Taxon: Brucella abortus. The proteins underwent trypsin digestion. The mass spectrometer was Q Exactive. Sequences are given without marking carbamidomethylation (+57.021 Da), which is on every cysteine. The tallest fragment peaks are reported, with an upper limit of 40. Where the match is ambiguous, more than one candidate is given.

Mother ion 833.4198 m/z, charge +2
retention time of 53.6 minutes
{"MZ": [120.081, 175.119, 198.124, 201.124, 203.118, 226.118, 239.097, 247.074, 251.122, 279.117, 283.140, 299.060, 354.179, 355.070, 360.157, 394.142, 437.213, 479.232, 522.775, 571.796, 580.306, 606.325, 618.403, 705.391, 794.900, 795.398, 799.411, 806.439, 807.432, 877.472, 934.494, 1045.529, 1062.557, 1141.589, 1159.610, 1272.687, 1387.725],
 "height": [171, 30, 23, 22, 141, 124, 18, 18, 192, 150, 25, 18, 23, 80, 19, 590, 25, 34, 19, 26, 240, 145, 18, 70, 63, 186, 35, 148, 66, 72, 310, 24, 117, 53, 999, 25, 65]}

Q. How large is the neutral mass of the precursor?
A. A neutral mass of 1664.825 Da follows from (m/z − 1.00728) × 2.

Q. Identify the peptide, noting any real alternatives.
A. FMDLPQGATVGSSSLR 0.99

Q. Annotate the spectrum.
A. {"175.119": "y1 +R", "606.325": "y6", "705.391": "y7 +V", "806.439": "y8 +T", "877.472": "y9 +A", "934.494": "y10 +G", "1062.557": "y11 +Q", "1159.610": "y12 +P", "580.306": "y12 2+", "1272.687": "y13 +L", "1387.725": "y14 +D", "279.117": "b2 +FM", "394.142": "b3 +D", "1045.529": "y11-NH3", "522.775": "y11-H2O 2+", "1141.589": "y12-H2O", "571.796": "y12-NH3 2+", "251.122": "a2", "198.124": "int PQ-CO", "201.124": "int TV", "226.118": "int PQ", "247.074": "int MD", "283.140": "int PQG", "354.179": "int PQGA", "360.157": "int MDL", "120.081": "imm F"}

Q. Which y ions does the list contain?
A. y1, y6, y7, y8, y9, y10, y11, y12, y13 and y14.

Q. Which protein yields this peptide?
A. Porphobilinogen deaminase (hemC, Q57B08), residues 123 to 138.